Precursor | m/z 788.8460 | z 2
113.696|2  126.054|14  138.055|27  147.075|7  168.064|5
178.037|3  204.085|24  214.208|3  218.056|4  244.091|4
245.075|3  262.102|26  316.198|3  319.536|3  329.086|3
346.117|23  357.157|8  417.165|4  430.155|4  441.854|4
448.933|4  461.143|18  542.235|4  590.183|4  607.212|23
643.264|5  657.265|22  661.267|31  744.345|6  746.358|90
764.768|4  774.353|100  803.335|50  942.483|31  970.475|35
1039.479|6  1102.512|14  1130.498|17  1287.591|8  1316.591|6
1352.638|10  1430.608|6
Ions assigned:
  147.075 y1 +Q
  262.102 y2 +D
  607.212 y5 +C(+57.02)GQ
  803.335 y7 +PV
  661.267 b5
  774.353 b6 +I
  970.475 b8 +PV
  1130.498 b9 +C(+57.02)
  1430.608 b12 +GQD
  244.091 y2-H2O
  245.075 y2-NH3
  430.155 y4-NH3
  590.183 y5-NH3
  643.264 b5-H2O
  746.358 a6
  942.483 a8
  1102.512 a9
  218.056 internal C(+57.02)G
  346.117 internal C(+57.02)GQ
  357.157 internal PVC(+57.02)
  461.143 internal C(+57.02)GQD
  542.235 internal PVC(+57.02)GQ
  657.265 internal PVC(+57.02)GQD
Interpretation: RQEC(+57.02)SIPVC(+57.02)GQDQ, confident, 99%
Chemical formula: C61H101N21O24S2
Precursor mass error: +0.3 ppm
Share of listed intensity explained: 79%
Protein's organism: Homo sapiens
Neutral mass: 1575.677 Da

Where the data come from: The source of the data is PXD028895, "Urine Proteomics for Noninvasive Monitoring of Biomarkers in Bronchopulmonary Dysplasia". The sample was prepared from Homo sapiens. Conditions of this sample: material: urine; time: within 72 hours of birth; extract: MStern Blotting tryptic digest. Digestion enzyme: trypsin. The spectra come from Q Exactive, and fragmentation was by HCD.